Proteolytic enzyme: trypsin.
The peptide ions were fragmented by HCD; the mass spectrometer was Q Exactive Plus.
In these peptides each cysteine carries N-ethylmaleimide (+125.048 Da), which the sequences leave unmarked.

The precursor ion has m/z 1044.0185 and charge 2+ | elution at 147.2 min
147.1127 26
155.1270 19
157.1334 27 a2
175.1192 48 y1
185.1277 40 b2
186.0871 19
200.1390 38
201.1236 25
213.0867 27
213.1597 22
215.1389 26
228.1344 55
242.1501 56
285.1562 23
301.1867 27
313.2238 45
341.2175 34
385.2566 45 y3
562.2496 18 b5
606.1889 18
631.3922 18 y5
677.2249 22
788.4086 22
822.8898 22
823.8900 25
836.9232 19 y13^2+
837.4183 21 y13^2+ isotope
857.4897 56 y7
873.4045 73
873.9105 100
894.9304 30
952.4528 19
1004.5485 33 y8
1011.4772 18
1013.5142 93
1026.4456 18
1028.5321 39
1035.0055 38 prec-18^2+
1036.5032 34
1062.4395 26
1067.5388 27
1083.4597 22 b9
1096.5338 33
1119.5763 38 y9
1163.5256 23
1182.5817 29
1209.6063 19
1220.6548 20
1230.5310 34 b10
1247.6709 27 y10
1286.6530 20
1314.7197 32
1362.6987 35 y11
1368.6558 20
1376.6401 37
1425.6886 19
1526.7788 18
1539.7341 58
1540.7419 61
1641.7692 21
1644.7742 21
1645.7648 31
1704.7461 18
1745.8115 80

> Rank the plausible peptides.
ALDDFYDKN(+0.98)FPEFVPLR
ID confidence: 0.90

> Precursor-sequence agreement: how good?
Error in ppm: +8.5 (calculated m/z 1044.0097).